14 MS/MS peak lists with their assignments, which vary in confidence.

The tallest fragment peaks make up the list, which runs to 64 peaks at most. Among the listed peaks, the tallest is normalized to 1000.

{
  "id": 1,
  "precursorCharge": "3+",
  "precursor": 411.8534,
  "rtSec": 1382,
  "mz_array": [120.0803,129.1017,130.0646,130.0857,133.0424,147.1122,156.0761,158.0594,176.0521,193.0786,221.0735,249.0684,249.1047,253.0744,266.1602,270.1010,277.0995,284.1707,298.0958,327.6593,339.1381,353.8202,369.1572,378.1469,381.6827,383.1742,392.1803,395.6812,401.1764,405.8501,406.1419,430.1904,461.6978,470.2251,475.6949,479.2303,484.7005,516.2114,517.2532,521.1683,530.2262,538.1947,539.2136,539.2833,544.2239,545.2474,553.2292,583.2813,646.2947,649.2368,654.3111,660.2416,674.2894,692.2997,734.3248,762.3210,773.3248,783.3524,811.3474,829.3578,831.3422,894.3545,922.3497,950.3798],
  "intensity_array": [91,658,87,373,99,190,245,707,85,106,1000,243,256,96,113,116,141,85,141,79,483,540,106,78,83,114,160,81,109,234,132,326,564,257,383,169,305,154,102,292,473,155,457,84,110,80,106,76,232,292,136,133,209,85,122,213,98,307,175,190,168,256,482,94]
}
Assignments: -
Leading candidate: not identified
Precursor neutral mass: 1232.538 Da

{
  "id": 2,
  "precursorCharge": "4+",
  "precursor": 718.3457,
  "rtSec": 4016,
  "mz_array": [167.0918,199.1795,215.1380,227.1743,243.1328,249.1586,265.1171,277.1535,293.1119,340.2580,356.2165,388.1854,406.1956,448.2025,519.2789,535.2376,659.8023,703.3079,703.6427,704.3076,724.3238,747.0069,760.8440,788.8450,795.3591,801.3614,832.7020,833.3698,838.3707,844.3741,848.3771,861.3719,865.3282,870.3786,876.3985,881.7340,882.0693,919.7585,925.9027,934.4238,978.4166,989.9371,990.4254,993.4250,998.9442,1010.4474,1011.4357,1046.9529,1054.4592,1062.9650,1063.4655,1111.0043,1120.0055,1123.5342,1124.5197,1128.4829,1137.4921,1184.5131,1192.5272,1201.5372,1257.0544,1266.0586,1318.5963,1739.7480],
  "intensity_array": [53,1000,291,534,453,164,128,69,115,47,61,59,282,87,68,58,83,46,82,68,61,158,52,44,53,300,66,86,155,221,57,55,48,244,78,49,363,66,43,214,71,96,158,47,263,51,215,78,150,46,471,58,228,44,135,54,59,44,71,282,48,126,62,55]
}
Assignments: y4 = 448.2025; y7 = 848.3771; y8 = 1011.4357; y9 = 1124.5197; y10 = 1318.5963; y10++ = 659.8023; y11++ = 724.3238; y12++ = 788.8450; y13 = 1739.7480; y13++ = 870.3786; y14++ = 934.4238; y15++ = 998.9442; y16++ = 1063.4655; y17++ = 1120.0055; y17+++ = 747.0069; y18++ = 1201.5372; y18+++ = 801.3614; y19++ = 1266.0586; y19+++ = 844.3741; y20+++ = 882.0693; y21+++ = 919.7585; b2 = 227.1743; b3 = 340.2580; y8-H2O = 993.4250; y13-H2O++ = 861.3719; y14-NH3++ = 925.9027; y15-H2O++ = 989.9371; y15-NH3++ = 990.4254; y16-H2O++ = 1054.4592; y17-H2O++ = 1111.0043; y18-H2O++ = 1192.5272; y19-H2O++ = 1257.0544; a2 = 199.1795; internal LE-CO = 215.1380; internal LE = 243.1328; internal YL-CO = 249.1586; internal EY-CO = 265.1171; internal YL = 277.1535; internal EY = 293.1119; internal LLE = 356.2165; internal LEY-H2O = 388.1854; internal LEY = 406.1956; internal LLEY = 519.2789; internal EYLE = 535.2376
Leading candidate: LLLEYLEEKYEEH(cam)LYERDEGDK
ID confidence: good
Theoretical neutral mass: 2869.3658 Da; Mass error: -4.2 ppm; Protein: Glutathione S-transferase class-mu 26 kDa isozyme (P08515); Residues: 19-40; Precursor neutral mass: 2869.354 Da; Stretches of unproven order: E16-D18, E19-K22

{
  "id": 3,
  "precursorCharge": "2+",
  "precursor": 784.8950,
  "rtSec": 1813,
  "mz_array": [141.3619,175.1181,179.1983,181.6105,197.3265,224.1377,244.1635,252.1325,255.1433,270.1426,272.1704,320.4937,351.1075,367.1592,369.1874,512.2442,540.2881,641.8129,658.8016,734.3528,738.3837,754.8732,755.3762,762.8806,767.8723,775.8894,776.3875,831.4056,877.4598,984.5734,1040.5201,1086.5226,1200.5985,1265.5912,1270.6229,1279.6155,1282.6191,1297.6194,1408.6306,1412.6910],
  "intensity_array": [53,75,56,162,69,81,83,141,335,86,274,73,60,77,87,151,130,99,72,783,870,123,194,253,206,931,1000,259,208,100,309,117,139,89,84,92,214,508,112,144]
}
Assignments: y1 = 175.1181; y2 = 272.1704; y5 = 540.2881; y7 = 738.3837; b2 = 270.1426; b4 = 512.2442; b6 = 831.4056; b9 = 1086.5226; b11 = 1297.6194; y2-NH3 = 255.1433; y3-NH3 = 369.1874; y8-NH3 = 877.4598; y9-NH3 = 1040.5201; y11-NH3 = 1282.6191; y11-NH3++ = 641.8129; b2-H2O = 252.1325; b3-NH3 = 367.1592; b11-H2O = 1279.6155; precursor-H2O++ = 775.8894; precursor-NH3++ = 776.3875
Leading candidate: (ac)-LNNQYRPTGPNPR
ID confidence: good
Theoretical neutral mass: 1567.7855 Da; Mass error: -6.4 ppm; Protein: Myeloperoxidase (Mpo, P11247); Residues: 486-498; Precursor neutral mass: 1567.775 Da; Stretches of unproven order: L1-N2, N3-Q4, Y5-R6, P7-T8, P10-N11

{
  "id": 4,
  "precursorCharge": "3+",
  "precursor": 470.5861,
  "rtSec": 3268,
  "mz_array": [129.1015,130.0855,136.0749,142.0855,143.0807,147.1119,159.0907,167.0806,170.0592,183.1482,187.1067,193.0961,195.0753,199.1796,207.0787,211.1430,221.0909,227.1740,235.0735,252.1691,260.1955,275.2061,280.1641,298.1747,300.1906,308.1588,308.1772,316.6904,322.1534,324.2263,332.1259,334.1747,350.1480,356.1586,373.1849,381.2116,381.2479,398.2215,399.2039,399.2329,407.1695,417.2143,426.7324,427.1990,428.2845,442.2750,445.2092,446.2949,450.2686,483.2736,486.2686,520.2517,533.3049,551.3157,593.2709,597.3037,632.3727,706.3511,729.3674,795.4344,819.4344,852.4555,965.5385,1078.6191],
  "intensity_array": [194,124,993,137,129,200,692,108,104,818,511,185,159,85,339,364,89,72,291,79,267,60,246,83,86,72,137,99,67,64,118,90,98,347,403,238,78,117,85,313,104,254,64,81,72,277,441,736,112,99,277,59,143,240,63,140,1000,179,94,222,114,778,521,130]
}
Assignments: y1 = 147.1119; y2 = 260.1955; y3 = 446.2949; y4 = 632.3727; y4++ = 316.6904; y5 = 795.4344; y5++ = 398.2215; y6 = 852.4555; y6++ = 426.7324; y7 = 965.5385; y7++ = 483.2736; y8 = 1078.6191; b2 = 235.0735; b3 = 332.1259; b4 = 445.2092; y1-H2O = 129.1015; y1-NH3 = 130.0855; y3-H2O = 428.2845; y4-NH3++ = 308.1772; b4-CH4SO = 381.2116; b4-H2O = 427.1990; b6-CH4SO = 551.3157; b6-H2O = 597.3037; a2 = 207.0787; a4 = 417.2143; internal PI-CO = 183.1482; internal GY-CO = 193.0961; internal IL-CO = 199.1796; internal PI = 211.1430; internal GY = 221.0909; internal IL = 227.1740; internal SPI-H2O = 280.1641; internal SPI = 298.1747; internal K(cm)I = 300.1906; internal YW-CO = 322.1534; internal PIL = 324.2263; internal LGY = 334.1747; internal YW = 350.1480; internal WK(cm) = 373.1849; internal PILG = 381.2479; internal GYW = 407.1695; internal WK(cm)I = 486.2686; internal LGYW = 520.2517; internal GYWK(cm) = 593.2709; Imm-Y = 136.0749; Imm-W = 159.0907
Leading candidate: M(ox)SPILGYWK(cm)IK
ID confidence: fair
Precursor neutral mass: 1408.736 Da

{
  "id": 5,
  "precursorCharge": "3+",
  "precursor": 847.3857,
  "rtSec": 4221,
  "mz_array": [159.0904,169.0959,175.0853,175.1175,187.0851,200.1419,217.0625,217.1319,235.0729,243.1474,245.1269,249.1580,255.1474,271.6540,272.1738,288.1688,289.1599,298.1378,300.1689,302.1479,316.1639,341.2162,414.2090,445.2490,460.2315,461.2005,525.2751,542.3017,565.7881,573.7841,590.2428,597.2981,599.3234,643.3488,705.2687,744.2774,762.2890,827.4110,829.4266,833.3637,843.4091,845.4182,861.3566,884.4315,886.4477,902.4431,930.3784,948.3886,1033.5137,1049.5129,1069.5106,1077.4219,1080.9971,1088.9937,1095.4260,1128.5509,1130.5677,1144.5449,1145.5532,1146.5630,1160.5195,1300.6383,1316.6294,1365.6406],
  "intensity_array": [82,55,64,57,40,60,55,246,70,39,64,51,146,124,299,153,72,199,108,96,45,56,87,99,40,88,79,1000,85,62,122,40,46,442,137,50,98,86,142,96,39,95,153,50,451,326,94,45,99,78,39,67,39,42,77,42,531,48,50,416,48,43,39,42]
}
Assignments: y1 = 175.1175; y2 = 289.1599; y4 = 445.2490; y5 = 542.3017; y5++ = 271.6540; y6 = 643.3488; y7 = 845.4182; y8 = 902.4431; y9 = 1049.5129; y10 = 1146.5630; y10++ = 573.7841; b2 = 300.1689; b5 = 597.2981; b10 = 1160.5195; y5-NH3 = 525.2751; y7-H2O = 827.4110; y7-H2O++ = 414.2090; y8-H2O = 884.4315; y10-H2O = 1128.5509; y12-CH4SO = 1316.6294; a2 = 272.1738; internal PA = 169.0959; internal SM(ox)-H2O = 217.0625; internal PF-CO = 217.1319; internal SM(ox) = 235.0729; internal PF = 245.1269; internal PAE = 298.1378; internal PFG = 302.1479; internal PAEY = 461.2005; internal PAEYE = 590.2428; internal PAEYED = 705.2687; Imm-W = 159.0904
Leading candidate: WLPAEYEDGVSM(ox)PFGW(ox)TPGVNR
ID confidence: tentative
Other candidates: WLPAEYEDGVSM(ox)P(ox)FGWTPGVNR [speculative]
Same sequence; the site is what is uncertain.
Precursor neutral mass: 2539.135 Da

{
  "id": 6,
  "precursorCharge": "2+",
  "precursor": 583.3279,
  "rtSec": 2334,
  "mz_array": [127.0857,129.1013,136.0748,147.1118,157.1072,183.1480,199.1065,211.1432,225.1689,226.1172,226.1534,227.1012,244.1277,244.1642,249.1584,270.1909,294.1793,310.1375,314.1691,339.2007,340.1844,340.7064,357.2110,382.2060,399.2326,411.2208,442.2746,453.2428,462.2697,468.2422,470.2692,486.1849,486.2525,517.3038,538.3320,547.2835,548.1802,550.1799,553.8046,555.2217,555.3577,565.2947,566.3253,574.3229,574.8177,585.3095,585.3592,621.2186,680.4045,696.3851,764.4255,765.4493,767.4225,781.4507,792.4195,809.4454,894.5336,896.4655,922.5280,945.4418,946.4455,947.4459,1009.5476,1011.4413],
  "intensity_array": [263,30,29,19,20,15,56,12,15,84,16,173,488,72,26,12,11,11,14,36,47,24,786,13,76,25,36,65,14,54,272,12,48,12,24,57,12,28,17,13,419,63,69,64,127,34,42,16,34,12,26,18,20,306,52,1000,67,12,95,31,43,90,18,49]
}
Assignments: y1 = 147.1118; y4 = 486.2525; y6 = 696.3851; y7 = 767.4225; y8 = 896.4655; y9 = 1009.5476; b2 = 270.1909; b3 = 399.2326; b4 = 470.2692; b6 = 680.4045; b6++ = 340.7064; y1-H2O = 129.1013; y2-H2O = 244.1277; y3-H2O = 357.2110; y4-H2O = 468.2422; y5-H2O = 565.2947; y6-NH3++ = 340.1844; b3-NH3 = 382.2060; b4-NH3 = 453.2428; b5-NH3 = 566.3253; a4 = 442.2746; precursor-H2O++ = 574.3229; precursor-NH3++ = 574.8177; internal IP-CO = 183.1480; internal IP = 211.1432; internal IEA = 314.1691; internal EAIP = 411.2208
Leading candidate: RIEAIPQ(-nh3)IDK
ID confidence: tentative
Precursor neutral mass: 1164.641 Da

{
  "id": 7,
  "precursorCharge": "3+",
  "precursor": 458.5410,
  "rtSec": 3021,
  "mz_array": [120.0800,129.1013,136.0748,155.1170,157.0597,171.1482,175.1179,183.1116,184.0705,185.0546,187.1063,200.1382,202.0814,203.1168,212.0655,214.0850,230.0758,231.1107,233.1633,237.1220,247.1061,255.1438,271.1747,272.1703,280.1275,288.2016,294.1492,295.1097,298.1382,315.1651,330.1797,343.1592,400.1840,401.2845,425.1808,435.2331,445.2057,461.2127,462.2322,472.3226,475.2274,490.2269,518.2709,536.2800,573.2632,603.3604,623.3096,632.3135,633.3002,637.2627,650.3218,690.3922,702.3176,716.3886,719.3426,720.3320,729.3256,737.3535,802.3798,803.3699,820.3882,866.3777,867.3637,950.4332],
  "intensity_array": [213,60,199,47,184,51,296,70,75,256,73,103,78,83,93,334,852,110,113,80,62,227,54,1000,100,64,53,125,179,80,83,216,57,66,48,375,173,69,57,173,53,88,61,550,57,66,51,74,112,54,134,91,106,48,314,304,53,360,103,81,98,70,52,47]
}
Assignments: y1 = 175.1179; y2 = 272.1703; y3 = 435.2331; y4 = 536.2800; y5 = 650.3218; y6 = 737.3535; b2 = 230.0758; b3 = 343.1592; b4 = 490.2269; b5 = 637.2627; y2-NH3 = 255.1438; y4-H2O = 518.2709; y5-H2O = 632.3135; y5-NH3 = 633.3002; y6-H2O = 719.3426; y6-NH3 = 720.3320; y7-CH4SO = 820.3882; y7-H2O = 866.3777; y7-NH3 = 867.3637; b2-H2O = 212.0655; b5-CH4SO = 573.2632; a2 = 202.0814; a3 = 315.1651; a4 = 462.2322; internal FM(ox) = 295.1097; Imm-F = 120.0800; Imm-Y = 136.0748
Leading candidate: N(deam)NIFM(ox)SNTYPR
ID confidence: tentative
Other candidates: NN(deam)IFM(ox)SNTYPR [speculative]
Same sequence; the site is what is uncertain.
Protein: Myeloperoxidase (Mpo, P11247); Residues: 689-699; Precursor neutral mass: 1372.601 Da

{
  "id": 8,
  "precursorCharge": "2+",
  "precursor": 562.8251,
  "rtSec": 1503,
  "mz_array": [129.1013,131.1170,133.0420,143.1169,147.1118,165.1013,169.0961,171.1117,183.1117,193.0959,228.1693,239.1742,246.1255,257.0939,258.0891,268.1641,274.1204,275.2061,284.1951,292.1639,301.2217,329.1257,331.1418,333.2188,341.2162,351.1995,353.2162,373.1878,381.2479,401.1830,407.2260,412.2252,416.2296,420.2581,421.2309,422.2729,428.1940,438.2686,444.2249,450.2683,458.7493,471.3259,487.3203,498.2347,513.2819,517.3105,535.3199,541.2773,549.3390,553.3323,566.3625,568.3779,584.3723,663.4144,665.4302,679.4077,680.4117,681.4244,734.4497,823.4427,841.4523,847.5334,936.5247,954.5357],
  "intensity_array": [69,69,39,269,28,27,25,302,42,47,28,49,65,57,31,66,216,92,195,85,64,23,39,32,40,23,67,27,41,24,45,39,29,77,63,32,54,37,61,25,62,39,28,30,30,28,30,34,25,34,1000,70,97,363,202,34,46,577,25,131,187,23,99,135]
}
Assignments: y1 = 147.1118; y2 = 275.2061; y4 = 471.3259; y5 = 584.3723; y6 = 681.4244; y6++ = 341.2162; y7 = 841.4523; y7++ = 421.2309; y8 = 954.5357; b2 = 171.1117; b3 = 284.1951; b4 = 444.2249; b5 = 541.2773; y1-H2O = 129.1013; a2 = 143.1169; a4 = 416.2296; a5 = 513.2819; internal VLC(cam) = 373.1878; internal PP(ox)PV = 407.2260; internal P(ox)PVK = 438.2686; internal PP(ox)PVK = 535.3199; Imm-C(cam) = 133.0420
Leading candidate: AVLC(cam)PP(ox)PVKK
ID confidence: speculative
Other candidates: AVLC(cam)PPP(ox)VKK [speculative]; AVLC(cam)P(ox)PPVKK [speculative]
Same sequence; the site is what is uncertain.
Precursor neutral mass: 1123.636 Da

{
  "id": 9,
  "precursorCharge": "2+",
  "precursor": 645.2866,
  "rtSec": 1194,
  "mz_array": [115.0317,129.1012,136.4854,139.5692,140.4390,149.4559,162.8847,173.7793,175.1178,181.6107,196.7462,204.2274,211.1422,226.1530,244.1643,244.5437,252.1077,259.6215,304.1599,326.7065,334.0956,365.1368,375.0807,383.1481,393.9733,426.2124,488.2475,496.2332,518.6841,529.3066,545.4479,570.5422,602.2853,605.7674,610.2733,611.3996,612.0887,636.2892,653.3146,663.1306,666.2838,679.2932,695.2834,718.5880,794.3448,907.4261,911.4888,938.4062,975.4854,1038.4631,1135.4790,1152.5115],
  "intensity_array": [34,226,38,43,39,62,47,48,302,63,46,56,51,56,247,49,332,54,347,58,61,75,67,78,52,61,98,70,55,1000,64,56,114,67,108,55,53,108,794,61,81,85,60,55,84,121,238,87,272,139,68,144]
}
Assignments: y1 = 175.1178; y2 = 304.1599; y4 = 529.3066; y7 = 794.3448; y8 = 907.4261; y9 = 1038.4631; y10 = 1152.5115; b2 = 252.1077; b3 = 383.1481; b4 = 496.2332; b6 = 610.2733; y10-NH3 = 1135.4790; b3-H2O = 365.1368; internal PK = 226.1530
Leading candidate: HNMLGGC(triox)PKER
ID confidence: good
Theoretical neutral mass: 1288.5652 Da; Mass error: -5.1 ppm; Protein: Glutathione S-transferase class-mu 26 kDa isozyme (P08515); Residues: 79-89; Precursor neutral mass: 1288.559 Da; Stretches of unproven order: P8-K9

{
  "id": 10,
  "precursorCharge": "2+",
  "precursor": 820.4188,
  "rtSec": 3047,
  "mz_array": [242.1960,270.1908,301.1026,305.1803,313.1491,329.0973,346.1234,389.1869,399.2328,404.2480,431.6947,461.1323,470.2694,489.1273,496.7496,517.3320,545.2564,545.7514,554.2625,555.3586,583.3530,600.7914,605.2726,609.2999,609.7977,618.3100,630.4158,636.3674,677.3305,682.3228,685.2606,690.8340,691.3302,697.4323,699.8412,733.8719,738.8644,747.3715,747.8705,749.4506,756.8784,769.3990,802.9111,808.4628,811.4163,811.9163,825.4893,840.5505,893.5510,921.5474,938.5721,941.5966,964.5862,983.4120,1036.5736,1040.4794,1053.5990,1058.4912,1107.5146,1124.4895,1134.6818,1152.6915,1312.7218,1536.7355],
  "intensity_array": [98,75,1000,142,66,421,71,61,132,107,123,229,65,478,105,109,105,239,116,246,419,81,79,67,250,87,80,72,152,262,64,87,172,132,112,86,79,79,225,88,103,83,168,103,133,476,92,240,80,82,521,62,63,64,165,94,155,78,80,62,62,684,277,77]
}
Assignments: b2 = 270.1908; b3 = 399.2328; b4 = 470.2694; b5 = 583.3530; b7 = 808.4628; b8 = 921.5474; b12++ = 747.3715; a2 = 242.1960; a5 = 555.3586; a8 = 893.5510; precursor-H2O++ = 811.4163
Leading candidate: RIEAIPQIDKYLK, carrying an iron(III) ion in place of three protons (+52.911 Da) at an undetermined site
ID confidence: fair
Precursor neutral mass: 1638.823 Da

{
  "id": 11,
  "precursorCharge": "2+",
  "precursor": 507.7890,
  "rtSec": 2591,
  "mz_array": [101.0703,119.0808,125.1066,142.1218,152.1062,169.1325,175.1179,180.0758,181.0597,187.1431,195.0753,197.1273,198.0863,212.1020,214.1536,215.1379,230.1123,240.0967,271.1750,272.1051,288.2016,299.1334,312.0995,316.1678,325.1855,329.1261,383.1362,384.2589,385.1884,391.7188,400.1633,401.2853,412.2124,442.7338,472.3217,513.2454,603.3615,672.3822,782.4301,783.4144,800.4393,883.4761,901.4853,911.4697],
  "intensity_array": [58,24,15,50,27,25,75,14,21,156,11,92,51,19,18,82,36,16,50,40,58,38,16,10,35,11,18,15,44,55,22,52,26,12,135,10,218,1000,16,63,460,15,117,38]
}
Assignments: y1 = 175.1179; y2 = 288.2016; y3 = 401.2853; y4 = 472.3217; y5 = 603.3615; y6 = 672.3822; y7 = 800.4393; y8 = 901.4853; b2 = 215.1379; b4 = 412.2124; y2-NH3 = 271.1750; y3-NH3 = 384.2589; y7-H2O = 782.4301; y7-NH3 = 783.4144; y7-H2O++ = 391.7188; y8-H2O = 883.4761; y8-NH3++ = 442.7338; b2-H2O = 197.1273; b3-H2O = 325.1855; a2 = 187.1431; internal QS(-h2o)-H2O = 180.0758; internal QS(-h2o) = 198.0863; internal TQ-H2O = 212.1020; internal TQ = 230.1123; internal S(-h2o)MA = 272.1051; internal TQS(-h2o) = 299.1334; internal MAI = 316.1678; internal QS(-h2o)M = 329.1261; internal S(-h2o)MAI = 385.1884; internal QS(-h2o)MA = 400.1633; Imm-Q = 101.0703
Leading candidate: LTQS(-h2o)MAIIR
ID confidence: good
Theoretical neutral mass: 1013.5692 Da; Mass error: -5.7 ppm; Protein: Glutathione S-transferase class-mu 26 kDa isozyme (P08515); Residues: 65-73; Precursor neutral mass: 1013.563 Da; Stretches of unproven order: none

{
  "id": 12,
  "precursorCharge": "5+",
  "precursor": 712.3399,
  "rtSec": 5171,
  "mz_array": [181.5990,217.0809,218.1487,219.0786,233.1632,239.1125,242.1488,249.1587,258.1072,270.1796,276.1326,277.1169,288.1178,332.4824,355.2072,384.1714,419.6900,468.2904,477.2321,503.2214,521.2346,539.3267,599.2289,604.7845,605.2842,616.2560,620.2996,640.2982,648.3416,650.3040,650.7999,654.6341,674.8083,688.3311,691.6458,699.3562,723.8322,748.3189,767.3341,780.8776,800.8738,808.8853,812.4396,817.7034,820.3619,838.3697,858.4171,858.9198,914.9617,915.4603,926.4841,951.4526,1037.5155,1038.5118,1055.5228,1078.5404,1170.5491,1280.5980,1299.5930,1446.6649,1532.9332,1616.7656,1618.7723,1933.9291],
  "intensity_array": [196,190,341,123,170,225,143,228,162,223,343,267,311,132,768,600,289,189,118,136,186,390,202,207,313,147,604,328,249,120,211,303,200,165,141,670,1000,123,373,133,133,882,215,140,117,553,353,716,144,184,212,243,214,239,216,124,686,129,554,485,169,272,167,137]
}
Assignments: y2 = 218.1487; y3 = 355.2072; y4 = 468.2904; y5 = 539.3267; y6 = 699.3562; y7 = 812.4396; y8 = 926.4841; y9 = 1055.5228; y10 = 1170.5491; y11 = 1299.5930; y11++ = 650.3040; y12 = 1446.6649; y12++ = 723.8322; y14 = 1616.7656; y14++ = 808.8853; y15++ = 858.4171; y16++ = 914.9617; b2 = 276.1326; b5 = 521.2346; b6 = 620.2996; b7 = 767.3341; b8 = 838.3697; b9 = 951.4526; y9-H2O = 1037.5155; b5-H2O = 503.2214; b8-H2O = 820.3619; internal SE = 217.0809; internal M(ox)A = 219.0786; internal LQ = 242.1488; internal QE = 258.1072; internal LVG = 270.1796; internal FE = 277.1169; internal EAS = 288.1178; internal EAYL = 477.2321; y15++ isotope = 858.9198; y16++ isotope = 915.4603; y9-H2O isotope = 1038.5118
Leading candidate: FQSSAVM(ox)ALQEASEAYLVGLFEDT(fo)NLC(cam)AIHAK
ID confidence: good
Theoretical neutral mass: 3556.6854 Da; Mass error: -6.3 ppm; Precursor neutral mass: 3556.663 Da; Stretches of unproven order: F1-Q2, S3-A5, Q10-Y16, G19-L20, A31-K32

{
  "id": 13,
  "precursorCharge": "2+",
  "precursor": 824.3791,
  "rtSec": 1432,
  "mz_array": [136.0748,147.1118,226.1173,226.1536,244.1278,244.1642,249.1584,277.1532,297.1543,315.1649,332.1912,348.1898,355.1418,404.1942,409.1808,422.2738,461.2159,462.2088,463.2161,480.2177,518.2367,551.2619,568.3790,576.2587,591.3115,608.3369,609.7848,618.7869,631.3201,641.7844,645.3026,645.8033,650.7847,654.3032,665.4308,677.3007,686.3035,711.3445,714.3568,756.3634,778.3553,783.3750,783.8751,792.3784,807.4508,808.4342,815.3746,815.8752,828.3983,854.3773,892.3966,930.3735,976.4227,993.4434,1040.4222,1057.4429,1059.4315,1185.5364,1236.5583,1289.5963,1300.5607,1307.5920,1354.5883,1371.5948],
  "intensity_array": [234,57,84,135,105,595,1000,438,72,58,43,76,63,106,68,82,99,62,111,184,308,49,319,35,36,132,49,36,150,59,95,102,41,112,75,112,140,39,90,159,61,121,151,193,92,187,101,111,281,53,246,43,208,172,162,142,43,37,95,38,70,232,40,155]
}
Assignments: -
Leading candidate: unknown
Precursor neutral mass: 1646.744 Da

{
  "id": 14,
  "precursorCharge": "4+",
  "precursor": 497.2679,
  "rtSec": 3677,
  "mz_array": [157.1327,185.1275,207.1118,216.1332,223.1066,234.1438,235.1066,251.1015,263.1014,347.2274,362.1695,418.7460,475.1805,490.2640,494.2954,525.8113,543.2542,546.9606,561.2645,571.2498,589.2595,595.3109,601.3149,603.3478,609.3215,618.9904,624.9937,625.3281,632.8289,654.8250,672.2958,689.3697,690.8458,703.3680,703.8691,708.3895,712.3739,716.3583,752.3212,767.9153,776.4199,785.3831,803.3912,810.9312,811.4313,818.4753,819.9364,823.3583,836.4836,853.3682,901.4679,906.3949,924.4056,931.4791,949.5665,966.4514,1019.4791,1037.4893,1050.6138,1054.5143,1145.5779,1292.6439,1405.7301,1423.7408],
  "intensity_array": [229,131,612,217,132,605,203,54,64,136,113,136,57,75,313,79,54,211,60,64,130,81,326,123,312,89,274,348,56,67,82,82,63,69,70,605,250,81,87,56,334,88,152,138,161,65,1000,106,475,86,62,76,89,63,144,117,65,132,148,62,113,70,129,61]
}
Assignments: y2 = 234.1438; y3 = 347.2274; y4 = 494.2954; y5 = 609.3215; y6 = 708.3895; y7 = 836.4836; y7++ = 418.7460; y8 = 949.5665; y9 = 1050.6138; y9++ = 525.8113; y12 = 1423.7408; y12++ = 712.3739; y13++ = 776.4199; y14++ = 819.9364; y14+++ = 546.9606; y15++ = 901.4679; y15+++ = 601.3149; y16+++ = 624.9937; b2 = 185.1275; b9 = 1037.4893; b12++ = 689.3697; y2-H2O = 216.1332; y7-H2O = 818.4753; y12-H2O = 1405.7301; y12-H2O++ = 703.3680; y13-NH3++ = 767.9153; y14-H2O++ = 810.9312; b9-H2O = 1019.4791; a2 = 157.1327; internal AY-CO = 207.1118; internal YS-CO = 223.1066; internal AY = 235.1066; internal YS = 251.1015; internal DF = 263.1014; internal VDF = 362.1695; internal D(-h2o)FET = 475.1805; internal KVDF = 490.2640; y16+++ isotope = 625.3281; y12-H2O++ isotope = 703.8691; y14-H2O++ isotope = 811.4313
Leading candidate: IAYSKD(-h2o)FETLKVDFLSK
ID confidence: tentative
Other candidates: IAYSKDFE(-h2o)TLKVDFLSK [speculative]
Same sequence; the site is what is uncertain.
Protein: Glutathione S-transferase class-mu 26 kDa isozyme (P08515); Residues: 109-125; Precursor neutral mass: 1985.042 Da

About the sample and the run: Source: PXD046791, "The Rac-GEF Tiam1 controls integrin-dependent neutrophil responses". Origin (species): Mus musculus. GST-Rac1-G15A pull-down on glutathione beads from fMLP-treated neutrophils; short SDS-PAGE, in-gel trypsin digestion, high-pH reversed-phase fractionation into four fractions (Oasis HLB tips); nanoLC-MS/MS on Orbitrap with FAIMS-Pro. Sample details: material: neutrophils; treatment: fMLP; bait GST-Rac1-G15A; extract: GST-Rac1-G15A pull-down, high-pH reversed-phase fractions. Proteolysis was carried out with trypsin. Setup: Orbitrap Fusion Lumos, HCD.